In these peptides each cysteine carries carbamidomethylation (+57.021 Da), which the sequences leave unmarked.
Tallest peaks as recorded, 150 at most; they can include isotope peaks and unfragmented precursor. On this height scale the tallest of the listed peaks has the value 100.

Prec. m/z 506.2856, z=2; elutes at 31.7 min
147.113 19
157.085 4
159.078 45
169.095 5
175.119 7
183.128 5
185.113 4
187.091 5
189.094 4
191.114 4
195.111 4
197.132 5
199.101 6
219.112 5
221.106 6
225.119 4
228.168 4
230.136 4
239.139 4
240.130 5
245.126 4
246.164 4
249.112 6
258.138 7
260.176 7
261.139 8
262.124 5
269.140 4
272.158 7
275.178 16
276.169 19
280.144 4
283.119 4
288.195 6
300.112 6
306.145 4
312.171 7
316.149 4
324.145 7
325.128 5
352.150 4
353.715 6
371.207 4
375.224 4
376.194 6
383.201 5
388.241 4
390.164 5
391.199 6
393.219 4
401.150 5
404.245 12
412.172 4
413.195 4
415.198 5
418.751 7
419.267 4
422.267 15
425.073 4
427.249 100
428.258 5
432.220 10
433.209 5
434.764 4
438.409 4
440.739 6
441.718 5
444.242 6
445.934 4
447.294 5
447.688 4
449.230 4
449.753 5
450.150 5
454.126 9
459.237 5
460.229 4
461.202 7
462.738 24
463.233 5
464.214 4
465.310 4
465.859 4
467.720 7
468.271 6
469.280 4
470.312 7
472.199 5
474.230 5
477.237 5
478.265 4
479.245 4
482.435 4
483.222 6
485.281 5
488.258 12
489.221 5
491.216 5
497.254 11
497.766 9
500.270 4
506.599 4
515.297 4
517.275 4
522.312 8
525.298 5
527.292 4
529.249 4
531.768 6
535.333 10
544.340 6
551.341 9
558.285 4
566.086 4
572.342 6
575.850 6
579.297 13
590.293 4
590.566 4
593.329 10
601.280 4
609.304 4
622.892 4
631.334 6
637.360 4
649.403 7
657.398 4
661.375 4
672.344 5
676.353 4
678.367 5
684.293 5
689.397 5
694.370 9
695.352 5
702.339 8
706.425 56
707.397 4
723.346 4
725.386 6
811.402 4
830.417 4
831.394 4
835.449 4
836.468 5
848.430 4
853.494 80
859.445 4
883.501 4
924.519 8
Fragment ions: y1 = 147.113, b2 = 159.078, b3 = 306.145, y6++ = 353.715, y7++ = 427.249, precursor-NH3++ = 497.766, b6 = 590.293, y5 = 649.403, y6-NH3 = 689.397, y6 = 706.425, y7-NH3 = 836.468, b8-NH3 = 848.430, y7 = 853.494
Potential peptides: {"SAFGNIFKK": "high, 99%"}
Mods: none; Molecular formula: C48H74N12O12; Theoretical neutral mass: 1010.5549 Da; Explained intensity: 31%; From protein: peptidylprolyl isomerase (TGME49_283850, S8F548); Residues: 307-315; Observed mass: 1010.557 Da

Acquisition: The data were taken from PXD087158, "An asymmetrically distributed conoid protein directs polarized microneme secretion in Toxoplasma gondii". Taxon: Toxoplasma gondii ME49. Sample conditions: extract: streptavidin enrichment of biotinylated proteins, in-gel tryptic digest. The peptides come from proteins digested with trypsin.